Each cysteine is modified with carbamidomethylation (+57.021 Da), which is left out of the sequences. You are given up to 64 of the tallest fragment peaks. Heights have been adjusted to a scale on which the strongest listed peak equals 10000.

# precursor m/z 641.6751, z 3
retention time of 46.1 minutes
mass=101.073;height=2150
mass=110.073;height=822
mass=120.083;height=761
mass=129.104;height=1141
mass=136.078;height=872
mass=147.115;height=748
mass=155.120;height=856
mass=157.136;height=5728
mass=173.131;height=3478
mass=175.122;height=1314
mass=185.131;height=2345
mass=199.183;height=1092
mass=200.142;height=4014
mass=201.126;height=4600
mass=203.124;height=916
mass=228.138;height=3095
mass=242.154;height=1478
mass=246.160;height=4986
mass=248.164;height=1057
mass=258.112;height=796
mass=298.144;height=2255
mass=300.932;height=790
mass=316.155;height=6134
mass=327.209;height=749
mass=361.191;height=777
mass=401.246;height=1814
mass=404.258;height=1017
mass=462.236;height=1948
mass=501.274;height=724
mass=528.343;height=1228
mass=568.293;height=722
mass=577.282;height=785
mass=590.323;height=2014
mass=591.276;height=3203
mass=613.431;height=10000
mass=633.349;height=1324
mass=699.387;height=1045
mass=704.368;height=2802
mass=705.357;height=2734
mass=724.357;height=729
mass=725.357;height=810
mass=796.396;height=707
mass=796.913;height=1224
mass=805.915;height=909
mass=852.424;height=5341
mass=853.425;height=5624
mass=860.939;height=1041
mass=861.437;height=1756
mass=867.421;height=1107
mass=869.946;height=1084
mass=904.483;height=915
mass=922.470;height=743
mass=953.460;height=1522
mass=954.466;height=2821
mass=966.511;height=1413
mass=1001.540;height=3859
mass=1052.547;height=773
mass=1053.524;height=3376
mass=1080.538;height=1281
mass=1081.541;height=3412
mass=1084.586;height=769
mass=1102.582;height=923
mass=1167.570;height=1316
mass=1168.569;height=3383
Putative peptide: ALQEIEHTPSLLETDAR 99%
Mods: none
Elemental formula: C82H135N23O30
Monoisotopic mass: 1921.9745 Da
Mass error: +15.0 ppm
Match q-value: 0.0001
Neutral mass: 1922.003 Da
Residues the ladder does not order: A1-L2, E4-H7, S10-L11
Labelled peaks: imm Q at 101.073 | imm H at 110.073 | a(2) at 157.136 | y(1) at 175.122 | b(2) at 185.131 | y(2) at 246.160 | y(3) at 361.191 | y(4) at 462.236 | y(9)^2 at 501.274 | y(5) at 591.276 | y(6) at 704.368 | y(14)-18^2 at 796.913 | y(14)^2 at 805.915 | y(15)-18^2 at 860.939 | y(15)-17^2 at 861.437 | y(15)^2 at 869.946 | y(8) at 904.483 | b(8) at 922.470 | y(9) at 1001.540 | y(10)-18 at 1084.586 | y(10) at 1102.582
Probably mixed in: ISDIFDGEGVTK, charge 2, m/z 640.83; its peaks: y(1) at 147.115 | b(2) at 201.126 | y(2) at 248.164 | b(3) at 316.155 | y(4) at 404.258 | y(6) at 590.323 | y(8) at 852.424 | y(10) at 1080.538 | y(11) at 1167.570

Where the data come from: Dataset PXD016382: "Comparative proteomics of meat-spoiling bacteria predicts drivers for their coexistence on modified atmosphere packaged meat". The sample: material: bacterial cells; medium: meat simulation medium; time: exponential growth phase. Peptides were generated by digestion with trypsin. The peptide ions were fragmented by HCD; the mass spectrometer was Q Exactive HF-X.